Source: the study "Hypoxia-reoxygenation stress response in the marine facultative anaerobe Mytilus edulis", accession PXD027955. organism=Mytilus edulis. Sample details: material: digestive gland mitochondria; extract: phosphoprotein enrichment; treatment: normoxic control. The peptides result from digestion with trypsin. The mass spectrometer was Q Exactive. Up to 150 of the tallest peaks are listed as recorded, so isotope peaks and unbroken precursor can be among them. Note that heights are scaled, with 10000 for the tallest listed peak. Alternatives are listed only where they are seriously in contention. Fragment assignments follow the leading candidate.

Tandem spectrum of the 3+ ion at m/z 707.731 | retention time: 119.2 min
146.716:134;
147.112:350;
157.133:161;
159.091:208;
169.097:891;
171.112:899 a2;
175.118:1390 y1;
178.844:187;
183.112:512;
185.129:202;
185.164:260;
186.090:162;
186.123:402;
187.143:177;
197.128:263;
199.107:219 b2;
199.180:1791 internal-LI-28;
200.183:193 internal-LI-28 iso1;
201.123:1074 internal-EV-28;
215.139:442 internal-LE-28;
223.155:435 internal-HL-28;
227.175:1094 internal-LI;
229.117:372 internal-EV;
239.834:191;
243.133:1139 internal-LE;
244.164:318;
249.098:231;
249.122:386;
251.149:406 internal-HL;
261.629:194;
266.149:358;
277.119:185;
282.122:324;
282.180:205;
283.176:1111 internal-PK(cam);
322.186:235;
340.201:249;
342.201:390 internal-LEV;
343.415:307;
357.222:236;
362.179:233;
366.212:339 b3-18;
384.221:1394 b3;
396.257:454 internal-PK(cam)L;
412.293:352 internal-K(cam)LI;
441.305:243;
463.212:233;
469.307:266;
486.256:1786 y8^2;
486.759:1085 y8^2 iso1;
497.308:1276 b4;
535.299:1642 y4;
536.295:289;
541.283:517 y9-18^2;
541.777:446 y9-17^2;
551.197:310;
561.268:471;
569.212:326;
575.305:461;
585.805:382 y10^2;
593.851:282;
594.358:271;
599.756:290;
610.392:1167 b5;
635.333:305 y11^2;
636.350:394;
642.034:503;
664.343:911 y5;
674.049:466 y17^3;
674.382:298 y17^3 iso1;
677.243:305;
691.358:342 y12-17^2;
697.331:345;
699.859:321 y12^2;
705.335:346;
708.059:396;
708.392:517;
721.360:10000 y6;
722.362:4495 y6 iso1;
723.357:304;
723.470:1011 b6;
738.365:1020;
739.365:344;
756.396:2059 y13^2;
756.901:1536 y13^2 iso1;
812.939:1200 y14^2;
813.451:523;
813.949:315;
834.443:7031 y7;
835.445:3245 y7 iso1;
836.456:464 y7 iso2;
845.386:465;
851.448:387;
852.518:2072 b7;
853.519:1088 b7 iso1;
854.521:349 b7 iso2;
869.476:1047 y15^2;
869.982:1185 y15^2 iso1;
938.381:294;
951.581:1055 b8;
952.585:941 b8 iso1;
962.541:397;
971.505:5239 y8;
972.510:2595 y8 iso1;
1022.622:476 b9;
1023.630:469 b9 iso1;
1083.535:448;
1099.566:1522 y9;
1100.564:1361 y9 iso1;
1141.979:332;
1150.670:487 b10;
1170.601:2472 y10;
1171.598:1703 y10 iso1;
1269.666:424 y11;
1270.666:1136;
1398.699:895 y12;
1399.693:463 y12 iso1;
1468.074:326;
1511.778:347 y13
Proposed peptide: TPK(cam)LILEVAQHLGENFVR
Match probability: 0.90
Mods: carbamidomethylation on K3
Chemical formula: C96H157N27O27
Backbone bonds with an ion: 15 of 17
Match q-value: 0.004